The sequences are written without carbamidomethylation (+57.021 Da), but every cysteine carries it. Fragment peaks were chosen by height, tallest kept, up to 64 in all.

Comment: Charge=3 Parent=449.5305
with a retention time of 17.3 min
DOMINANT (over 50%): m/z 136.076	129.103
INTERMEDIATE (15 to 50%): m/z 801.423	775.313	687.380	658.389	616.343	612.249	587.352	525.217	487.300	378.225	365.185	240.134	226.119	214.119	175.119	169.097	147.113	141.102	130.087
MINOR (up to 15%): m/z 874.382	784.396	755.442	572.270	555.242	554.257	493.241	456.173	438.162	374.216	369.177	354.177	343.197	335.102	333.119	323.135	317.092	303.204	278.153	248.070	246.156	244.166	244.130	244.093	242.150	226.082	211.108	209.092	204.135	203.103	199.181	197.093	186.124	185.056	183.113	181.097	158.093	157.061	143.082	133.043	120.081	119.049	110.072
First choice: DNDKVYSCSMK
P(correct): 0.99
Mods: only the fixed ones
Elemental formula: C54H87N15O21S2
Theoretical neutral mass: 1345.5642 Da
Precursor error: +4.0 ppm
Intensity explained: 42%
Bond coverage: 7 of 10
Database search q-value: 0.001
Measured neutral mass: 1345.570 Da
Order not fixed by the main ion series: D1-K4
Annotation: 129.10 = y1-18; 130.09 = y1-17; 133.04 = C(cam) immonium; 136.08 = Y immonium; 147.11 = y1; 278.15 = y2; 317.09 = internal SCS-18; 335.10 = internal SCS; 343.20 = internal DKV; 365.19 = y3; 456.17 = b4-17; 525.22 = y4; 554.26 = b5-18; 555.24 = b5-17; 572.27 = b5; 612.25 = y5; 775.31 = y6; 874.38 = y7
Looks chimeric with: GSPAANVGVK/2 at m/z 450.25, with 303.20 = y3; 587.35 = y6; 658.39 = y7; 755.44 = y8

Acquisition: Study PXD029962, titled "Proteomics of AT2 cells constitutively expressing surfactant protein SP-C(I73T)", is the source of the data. The biological material was derived from Mus musculus. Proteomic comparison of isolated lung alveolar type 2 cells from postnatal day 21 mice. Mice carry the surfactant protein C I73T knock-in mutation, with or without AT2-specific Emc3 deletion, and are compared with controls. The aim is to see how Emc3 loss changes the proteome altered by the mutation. Recorded for this sample: strain: C57BL/6J; material: isolated lung alveolar type 2 cells; genotype: Sftpc I73T knock-in (I73T/CreERT). The proteins had been digested by trypsin. MS/MS on Q Exactive HF, fragmentation by HCD.